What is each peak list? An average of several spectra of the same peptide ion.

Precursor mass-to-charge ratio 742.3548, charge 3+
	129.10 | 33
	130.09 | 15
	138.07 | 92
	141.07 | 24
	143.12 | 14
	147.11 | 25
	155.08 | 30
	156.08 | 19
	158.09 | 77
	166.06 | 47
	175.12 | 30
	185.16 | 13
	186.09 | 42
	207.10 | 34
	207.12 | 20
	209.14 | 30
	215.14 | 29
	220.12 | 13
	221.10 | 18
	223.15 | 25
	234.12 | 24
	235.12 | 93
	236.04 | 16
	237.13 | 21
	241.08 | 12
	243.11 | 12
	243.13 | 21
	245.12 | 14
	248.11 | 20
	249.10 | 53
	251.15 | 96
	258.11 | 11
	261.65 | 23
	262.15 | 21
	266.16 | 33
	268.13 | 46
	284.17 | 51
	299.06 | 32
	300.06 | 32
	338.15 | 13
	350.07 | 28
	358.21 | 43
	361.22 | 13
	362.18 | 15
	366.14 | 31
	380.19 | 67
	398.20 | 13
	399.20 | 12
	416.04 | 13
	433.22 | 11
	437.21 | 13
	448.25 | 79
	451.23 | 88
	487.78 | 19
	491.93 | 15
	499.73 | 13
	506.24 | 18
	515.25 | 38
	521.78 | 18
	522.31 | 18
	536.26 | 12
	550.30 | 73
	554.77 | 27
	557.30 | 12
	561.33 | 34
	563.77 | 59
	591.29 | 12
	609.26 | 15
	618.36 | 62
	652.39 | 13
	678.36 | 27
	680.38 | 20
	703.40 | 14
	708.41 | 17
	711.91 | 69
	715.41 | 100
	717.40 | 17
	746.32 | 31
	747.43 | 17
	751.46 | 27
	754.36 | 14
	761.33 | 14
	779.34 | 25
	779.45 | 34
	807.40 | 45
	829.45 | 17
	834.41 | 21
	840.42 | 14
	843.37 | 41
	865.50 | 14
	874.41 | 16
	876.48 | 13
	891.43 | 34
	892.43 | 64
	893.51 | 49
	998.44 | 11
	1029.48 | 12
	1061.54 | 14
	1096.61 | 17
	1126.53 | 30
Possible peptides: {"LHEAVQEIVPH(ph)LNEHDHK": 0.99}
Modified residues: phosphorylation on H11 | Chemical formula: C94H146N29O32P | Calculated mass: 2224.0426 Da | Intensity explained: 26% | Bonds covered: 12 of 17
Peak identities:
b2: 251.15
b4: 451.23
b5: 550.30
b3: 380.19
y7: 892.43
y2: 284.17
b7: 807.40
y2-H2O: 266.16
y1-H2O: 129.10
b6: 678.36
a2: 223.15
y1: 147.11
y6: 779.34
a5: 522.31
y7-H2O: 874.41
b3-H2O: 362.18
y1-NH3: 130.09
y6-H2O: 761.33
int HEAV: 437.21
int HEA: 338.15
y4: 536.26
y3: 399.20
b4-H2O: 433.22

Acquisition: The sample was sourced from Escherichia coli. The method of fragmentation was HCD.